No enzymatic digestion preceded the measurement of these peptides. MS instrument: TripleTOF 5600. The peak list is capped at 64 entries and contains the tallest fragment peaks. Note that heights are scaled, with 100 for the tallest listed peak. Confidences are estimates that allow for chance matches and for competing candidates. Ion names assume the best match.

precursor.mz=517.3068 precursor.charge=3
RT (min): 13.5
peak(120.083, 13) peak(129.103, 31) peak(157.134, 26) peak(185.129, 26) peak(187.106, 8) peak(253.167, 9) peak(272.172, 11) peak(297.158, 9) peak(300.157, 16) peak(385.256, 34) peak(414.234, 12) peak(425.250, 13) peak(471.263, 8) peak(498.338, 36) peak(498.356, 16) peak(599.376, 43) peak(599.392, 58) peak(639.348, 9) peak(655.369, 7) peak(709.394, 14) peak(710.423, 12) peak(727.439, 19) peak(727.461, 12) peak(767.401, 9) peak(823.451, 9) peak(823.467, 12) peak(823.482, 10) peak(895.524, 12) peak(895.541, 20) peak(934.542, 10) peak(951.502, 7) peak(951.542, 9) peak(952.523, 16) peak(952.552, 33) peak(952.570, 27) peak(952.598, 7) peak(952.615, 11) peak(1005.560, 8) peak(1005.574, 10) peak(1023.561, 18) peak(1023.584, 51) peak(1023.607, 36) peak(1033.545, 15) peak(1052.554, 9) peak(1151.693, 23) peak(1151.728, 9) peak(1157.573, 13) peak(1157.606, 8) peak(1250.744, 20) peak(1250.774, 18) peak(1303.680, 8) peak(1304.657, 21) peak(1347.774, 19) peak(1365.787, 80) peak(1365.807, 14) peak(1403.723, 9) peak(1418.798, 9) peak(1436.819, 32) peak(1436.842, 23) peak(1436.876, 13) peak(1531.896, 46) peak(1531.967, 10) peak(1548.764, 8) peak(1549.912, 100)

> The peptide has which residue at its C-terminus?
The residue is proline (P).

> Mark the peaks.
- y2, 272.172
- y3, 385.256
- y4, 498.338
- y5, 599.392
- y6, 727.439
- y8, 895.541
- y9, 952.552
- y10, 1023.584
- y11, 1151.693
- y12, 1250.744
- y13, 1365.787
- y14, 1436.819
- b2, 185.129
- b3, 300.157
- b7, 655.369
- b9, 823.467
- b10, 951.542
- b11, 1052.554
- y6-NH3, 710.423
- y9-H2O, 934.542
- y10-H2O, 1005.574
- y13-H2O, 1347.774
- y14-H2O, 1418.798
- a2, 157.134
- p, 1549.912
- internal PAQ, 297.158
- internal ADVK, 414.234

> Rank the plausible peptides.
LADVKAGPAQTLIRP
Match confidence: 99%

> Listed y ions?
y2, y3, y4, y5, y6, y8, y9, y10, y11, y12, y13 and y14.

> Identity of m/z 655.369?
At m/z 655.369: b7, corresponding to the first 7 residues (LADVKAG), charge 1+.

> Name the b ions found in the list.
b2, b3, b7, b9, b10 and b11.